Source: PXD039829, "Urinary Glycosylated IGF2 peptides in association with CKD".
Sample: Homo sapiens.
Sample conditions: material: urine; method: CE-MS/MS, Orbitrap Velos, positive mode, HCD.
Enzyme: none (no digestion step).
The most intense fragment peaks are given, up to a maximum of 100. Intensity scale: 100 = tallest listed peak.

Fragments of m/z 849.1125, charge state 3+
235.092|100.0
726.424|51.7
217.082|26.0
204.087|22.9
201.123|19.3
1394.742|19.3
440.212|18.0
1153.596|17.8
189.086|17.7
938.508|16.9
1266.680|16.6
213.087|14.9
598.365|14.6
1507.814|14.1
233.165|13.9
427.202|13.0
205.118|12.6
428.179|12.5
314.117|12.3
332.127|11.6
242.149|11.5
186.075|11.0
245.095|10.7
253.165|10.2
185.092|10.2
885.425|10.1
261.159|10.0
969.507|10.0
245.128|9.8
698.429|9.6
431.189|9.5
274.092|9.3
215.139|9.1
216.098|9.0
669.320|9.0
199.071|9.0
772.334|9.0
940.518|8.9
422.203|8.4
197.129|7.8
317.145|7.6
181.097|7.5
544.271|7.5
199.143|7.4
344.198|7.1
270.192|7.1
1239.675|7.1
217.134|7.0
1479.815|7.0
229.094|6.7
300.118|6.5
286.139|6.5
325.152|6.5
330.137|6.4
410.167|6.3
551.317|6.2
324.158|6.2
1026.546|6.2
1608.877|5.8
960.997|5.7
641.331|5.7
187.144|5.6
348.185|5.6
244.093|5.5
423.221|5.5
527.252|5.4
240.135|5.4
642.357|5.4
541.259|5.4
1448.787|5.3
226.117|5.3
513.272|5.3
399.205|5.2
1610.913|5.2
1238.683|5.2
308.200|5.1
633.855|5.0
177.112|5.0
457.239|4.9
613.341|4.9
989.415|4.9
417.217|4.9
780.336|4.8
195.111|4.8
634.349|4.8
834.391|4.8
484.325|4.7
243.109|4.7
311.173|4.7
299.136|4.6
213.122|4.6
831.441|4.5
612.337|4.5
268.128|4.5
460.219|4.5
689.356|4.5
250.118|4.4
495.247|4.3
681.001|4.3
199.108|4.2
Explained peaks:
- 217.08: y2-H2O
- 229.09: int GNG
- 235.09: y2
- 253.17: b2-NH3
- 270.19: b2
- 300.12: int PDS
- 428.18: int QPDS
- 457.24: int TLNQ
- 484.33: b4
- 495.25: y4
- 513.27: b9++
- 541.26: int PDSQL
- 598.37: b5
- 669.32: int PDSQLQ
- 689.36: b12-NH3++
- 698.43: a6
- 726.42: b6
- 938.51: b8
- 961.00: b18-NH3++
- 969.51: b18++
- 1153.60: b10
- 1238.68: a11
- 1239.68: a11 iso1
- 1266.68: b11
- 1394.74: b12
- 1507.81: b13
- 1608.88: b14
Peptide: LRTLNQPDSQLQLTTGNGLFLSE (very high)
Modifications: none | Theoretical neutral mass: 2544.3184 Da | Explained intensity: 41% | Bond coverage: 14 of 22 | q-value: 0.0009 | Protein match: Alpha-1-antitrypsin (SERPINA1, P01009) | Position in protein: 124-146 | Observed mass: 2544.316 Da | Stretches of unproven order: L1-R2, T3-L4, P7-D8, T15-G18, F20-L21, S22-E23